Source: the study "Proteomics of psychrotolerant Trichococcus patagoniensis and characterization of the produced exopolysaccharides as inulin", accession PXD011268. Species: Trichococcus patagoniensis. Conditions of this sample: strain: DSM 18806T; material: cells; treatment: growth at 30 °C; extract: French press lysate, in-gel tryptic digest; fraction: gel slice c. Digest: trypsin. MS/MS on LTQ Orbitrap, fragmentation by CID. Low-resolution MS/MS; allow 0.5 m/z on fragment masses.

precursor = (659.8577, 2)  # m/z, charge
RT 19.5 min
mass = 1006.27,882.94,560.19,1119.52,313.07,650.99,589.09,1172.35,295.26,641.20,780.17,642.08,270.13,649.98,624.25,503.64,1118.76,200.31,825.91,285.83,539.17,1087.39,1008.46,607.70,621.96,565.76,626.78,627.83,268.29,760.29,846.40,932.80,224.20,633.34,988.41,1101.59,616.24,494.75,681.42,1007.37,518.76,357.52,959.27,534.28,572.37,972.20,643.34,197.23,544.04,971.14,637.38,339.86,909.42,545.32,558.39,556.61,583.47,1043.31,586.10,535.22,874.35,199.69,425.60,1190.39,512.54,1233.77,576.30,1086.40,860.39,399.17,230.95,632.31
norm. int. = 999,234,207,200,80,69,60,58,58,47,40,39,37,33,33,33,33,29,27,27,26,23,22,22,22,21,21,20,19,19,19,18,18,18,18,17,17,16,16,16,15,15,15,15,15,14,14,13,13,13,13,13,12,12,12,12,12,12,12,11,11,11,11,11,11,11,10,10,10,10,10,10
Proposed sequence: AKLPEGFQTAEK [almost certain]
Modifications: none | Formula: C59H95N15O19 | Calculated mass: 1317.6929 Da | Backbone bonds with an ion: 5 of 11 | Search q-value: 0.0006 | Source protein: Acetyl-coenzyme A carboxylase carboxyl transferase subunit beta (accD, A0A2T5IKG7) | Residues: 243-254 | Species: Trichococcus patagoniensis | Precursor neutral mass: 1317.701 Da
Interpreted peaks: b3-H2O (295.26), b3 (313.07), y9++ (503.64), b5 (539.17), y10++ (560.19), y11++ (624.25), y7 (780.17), y9 (1006.27), y9 isotope (1007.37), y10 (1119.52), b11 (1172.35)